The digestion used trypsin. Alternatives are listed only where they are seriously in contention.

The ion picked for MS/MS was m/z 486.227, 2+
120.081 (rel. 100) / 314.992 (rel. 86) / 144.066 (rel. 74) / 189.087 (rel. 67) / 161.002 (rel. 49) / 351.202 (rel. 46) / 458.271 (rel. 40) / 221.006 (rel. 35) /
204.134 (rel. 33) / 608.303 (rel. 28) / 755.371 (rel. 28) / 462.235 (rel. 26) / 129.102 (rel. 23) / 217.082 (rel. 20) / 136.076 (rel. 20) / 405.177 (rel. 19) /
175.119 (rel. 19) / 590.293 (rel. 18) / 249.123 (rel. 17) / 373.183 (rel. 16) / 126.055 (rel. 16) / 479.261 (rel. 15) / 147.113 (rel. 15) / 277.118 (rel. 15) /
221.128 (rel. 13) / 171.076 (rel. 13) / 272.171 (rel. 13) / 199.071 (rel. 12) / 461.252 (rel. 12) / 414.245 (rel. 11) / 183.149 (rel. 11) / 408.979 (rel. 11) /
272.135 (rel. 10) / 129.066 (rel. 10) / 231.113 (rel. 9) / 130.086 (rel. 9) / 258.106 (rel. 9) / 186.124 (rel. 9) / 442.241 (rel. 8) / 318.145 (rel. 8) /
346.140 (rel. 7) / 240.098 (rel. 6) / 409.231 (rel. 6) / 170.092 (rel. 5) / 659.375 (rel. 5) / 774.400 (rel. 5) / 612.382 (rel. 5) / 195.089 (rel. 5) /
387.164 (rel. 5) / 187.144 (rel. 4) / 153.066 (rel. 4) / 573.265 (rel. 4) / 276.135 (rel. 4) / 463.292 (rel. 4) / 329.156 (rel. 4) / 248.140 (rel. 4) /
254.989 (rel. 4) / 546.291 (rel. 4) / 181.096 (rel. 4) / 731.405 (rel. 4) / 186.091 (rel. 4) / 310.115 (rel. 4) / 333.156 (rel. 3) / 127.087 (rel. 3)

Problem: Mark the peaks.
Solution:
  147.11 y(1)
  204.13 y(2)
  351.20 y(3)
  479.26 y(4)
  608.30 y(5)
  755.37 y(6)
  217.08 b(2)
  129.10 y(1)-H2O
  130.09 y(1)-NH3
  186.12 y(2)-H2O
  461.25 y(4)-H2O
  462.24 y(4)-NH3
  590.29 y(5)-H2O
  199.07 b(2)-H2O
  346.14 b(3)-H2O
  189.09 a(2)
  333.16 internal-QFG
  387.16 internal-FEQ-H2O
  405.18 internal-FEQ
  120.08 immonium F

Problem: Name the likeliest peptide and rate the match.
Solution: DTFEQFGK
Conf.: 0.99

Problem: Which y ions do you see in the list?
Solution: y1, y2, y3, y4, y5 and y6.

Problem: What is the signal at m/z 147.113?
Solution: The m/z 147.113 peak is y(1), meaning the last residue (K), charge 1+.

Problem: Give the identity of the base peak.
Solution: At m/z 120.081: immonium F, corresponding to the immonium ion of phenylalanine.

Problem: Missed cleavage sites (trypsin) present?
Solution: Count: 0.